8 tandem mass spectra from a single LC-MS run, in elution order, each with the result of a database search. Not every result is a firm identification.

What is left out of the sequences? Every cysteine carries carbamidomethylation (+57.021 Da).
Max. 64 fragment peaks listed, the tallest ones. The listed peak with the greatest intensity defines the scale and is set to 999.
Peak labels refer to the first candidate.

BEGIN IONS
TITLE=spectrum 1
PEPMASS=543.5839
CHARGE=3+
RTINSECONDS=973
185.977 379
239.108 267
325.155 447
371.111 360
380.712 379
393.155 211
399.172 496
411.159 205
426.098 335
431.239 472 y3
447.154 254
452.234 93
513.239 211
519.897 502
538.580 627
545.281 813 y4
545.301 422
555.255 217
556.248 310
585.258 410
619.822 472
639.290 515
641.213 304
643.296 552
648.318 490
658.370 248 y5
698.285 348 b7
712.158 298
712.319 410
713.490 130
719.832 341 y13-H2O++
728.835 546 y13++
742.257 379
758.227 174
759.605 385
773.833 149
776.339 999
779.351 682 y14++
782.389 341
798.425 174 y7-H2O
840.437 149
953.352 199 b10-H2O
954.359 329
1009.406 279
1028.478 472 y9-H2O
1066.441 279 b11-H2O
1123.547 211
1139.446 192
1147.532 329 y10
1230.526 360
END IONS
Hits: {"ATGDHTDDGTINFHK": "99%"}
Modifications: none; Precursor mass error: +4.4 ppm; Measured neutral mass: 1627.730 Da

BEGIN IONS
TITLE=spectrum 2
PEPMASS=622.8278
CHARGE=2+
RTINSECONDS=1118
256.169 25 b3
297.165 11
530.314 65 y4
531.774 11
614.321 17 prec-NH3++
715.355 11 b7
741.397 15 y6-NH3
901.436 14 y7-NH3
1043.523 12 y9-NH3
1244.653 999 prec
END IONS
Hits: {"LAAACLDAQRR": "60%"}
Measured neutral mass: 1243.641 Da

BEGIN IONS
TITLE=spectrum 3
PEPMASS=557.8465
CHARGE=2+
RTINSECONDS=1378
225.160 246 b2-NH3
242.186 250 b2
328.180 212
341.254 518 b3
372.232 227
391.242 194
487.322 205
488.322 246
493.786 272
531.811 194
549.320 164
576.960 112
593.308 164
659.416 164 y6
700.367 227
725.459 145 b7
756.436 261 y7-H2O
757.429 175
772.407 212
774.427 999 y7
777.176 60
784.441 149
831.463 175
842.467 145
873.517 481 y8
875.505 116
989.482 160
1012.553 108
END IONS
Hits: {"LKVDIVGKDK": "90%"}
Modifications: none; Precursor mass error: +2.4 ppm; Measured neutral mass: 1113.678 Da

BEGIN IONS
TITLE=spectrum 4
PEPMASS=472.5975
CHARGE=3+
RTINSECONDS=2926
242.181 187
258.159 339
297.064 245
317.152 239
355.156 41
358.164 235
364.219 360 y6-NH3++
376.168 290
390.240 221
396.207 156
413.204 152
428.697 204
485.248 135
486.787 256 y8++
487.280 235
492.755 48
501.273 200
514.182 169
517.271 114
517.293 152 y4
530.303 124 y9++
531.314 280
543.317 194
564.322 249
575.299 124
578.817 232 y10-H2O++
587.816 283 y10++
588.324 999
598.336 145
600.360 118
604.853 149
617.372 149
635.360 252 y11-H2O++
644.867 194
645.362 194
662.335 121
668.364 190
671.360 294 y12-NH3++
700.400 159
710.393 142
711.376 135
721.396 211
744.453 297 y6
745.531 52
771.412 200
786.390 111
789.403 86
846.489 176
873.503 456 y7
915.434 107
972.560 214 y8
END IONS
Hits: {"GALDSVEKVQELK": "99%"}
Modifications: none; Precursor mass error: +2.8 ppm; Measured neutral mass: 1414.771 Da

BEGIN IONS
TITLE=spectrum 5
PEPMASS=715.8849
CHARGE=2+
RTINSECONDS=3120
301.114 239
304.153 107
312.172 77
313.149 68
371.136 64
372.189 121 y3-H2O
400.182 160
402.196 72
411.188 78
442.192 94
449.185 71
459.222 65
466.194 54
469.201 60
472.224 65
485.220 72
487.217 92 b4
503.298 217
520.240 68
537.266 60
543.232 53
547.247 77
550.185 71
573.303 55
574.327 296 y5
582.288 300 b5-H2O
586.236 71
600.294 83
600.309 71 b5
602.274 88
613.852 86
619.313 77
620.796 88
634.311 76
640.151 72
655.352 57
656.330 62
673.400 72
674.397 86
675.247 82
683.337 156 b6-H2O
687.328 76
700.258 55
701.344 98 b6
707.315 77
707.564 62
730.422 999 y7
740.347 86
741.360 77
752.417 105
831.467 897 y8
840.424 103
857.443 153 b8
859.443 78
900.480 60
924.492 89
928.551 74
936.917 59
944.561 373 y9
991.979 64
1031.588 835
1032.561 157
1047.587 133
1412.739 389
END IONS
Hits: {"M[Oxidation]PIEITVGAIENK": "85%"}
Modifications: oxidation on M1; Precursor mass error: +4.6 ppm; Measured neutral mass: 1429.755 Da

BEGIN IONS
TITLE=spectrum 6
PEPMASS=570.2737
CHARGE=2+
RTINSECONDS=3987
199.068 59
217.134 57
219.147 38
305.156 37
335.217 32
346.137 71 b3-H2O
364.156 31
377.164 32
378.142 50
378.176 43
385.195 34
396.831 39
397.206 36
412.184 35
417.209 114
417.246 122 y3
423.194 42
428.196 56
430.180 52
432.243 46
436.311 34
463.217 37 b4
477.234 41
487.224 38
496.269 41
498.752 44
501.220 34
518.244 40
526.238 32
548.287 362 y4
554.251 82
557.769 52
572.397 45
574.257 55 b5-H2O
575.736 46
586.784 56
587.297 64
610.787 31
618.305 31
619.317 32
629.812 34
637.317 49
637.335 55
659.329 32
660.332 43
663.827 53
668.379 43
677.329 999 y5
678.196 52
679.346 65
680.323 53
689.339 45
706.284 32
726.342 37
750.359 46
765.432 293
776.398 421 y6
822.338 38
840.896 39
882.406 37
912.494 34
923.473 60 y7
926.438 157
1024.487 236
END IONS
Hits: {"ESFVEMIER": "99%"}
Modifications: none; Precursor mass error: -0.0 ppm; Measured neutral mass: 1138.533 Da

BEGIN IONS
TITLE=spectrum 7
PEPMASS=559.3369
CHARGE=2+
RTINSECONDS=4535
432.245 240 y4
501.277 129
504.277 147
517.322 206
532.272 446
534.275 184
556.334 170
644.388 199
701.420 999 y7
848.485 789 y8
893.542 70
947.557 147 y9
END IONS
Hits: {"GLVFGVLDVAK": "99%"}
Modifications: none; Precursor mass error: +4.4 ppm; Measured neutral mass: 1116.659 Da

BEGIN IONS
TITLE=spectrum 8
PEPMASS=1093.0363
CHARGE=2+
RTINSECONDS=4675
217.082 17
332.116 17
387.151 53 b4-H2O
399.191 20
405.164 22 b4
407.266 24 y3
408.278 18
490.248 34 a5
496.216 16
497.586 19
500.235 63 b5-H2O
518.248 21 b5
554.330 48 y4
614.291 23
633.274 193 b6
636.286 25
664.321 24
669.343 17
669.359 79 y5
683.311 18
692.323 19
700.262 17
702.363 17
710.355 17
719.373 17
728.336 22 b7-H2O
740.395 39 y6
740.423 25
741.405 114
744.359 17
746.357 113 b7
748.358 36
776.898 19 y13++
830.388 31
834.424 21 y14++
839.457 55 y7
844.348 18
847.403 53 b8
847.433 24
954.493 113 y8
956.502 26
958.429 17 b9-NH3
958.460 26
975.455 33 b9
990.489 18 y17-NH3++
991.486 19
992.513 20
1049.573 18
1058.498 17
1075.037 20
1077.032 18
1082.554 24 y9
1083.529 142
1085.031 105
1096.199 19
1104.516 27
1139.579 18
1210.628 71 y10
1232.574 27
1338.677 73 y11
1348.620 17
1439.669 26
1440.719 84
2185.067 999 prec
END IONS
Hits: {"TSSELDLTQQQDVADFFLK": "99%"}
Modifications: none; Precursor mass error: -0.3 ppm; Measured neutral mass: 2184.058 Da

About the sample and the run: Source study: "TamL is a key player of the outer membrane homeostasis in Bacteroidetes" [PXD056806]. The sample was prepared from Flavobacterium johnsoniae. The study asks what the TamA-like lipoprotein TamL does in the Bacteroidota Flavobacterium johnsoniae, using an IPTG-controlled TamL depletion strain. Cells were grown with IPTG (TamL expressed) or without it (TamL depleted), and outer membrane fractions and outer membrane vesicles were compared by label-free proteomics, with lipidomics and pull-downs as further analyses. The sample: medium: CYE medium. Enzymatic digestion was performed using trypsin. MS/MS acquired on timsTOF Pro.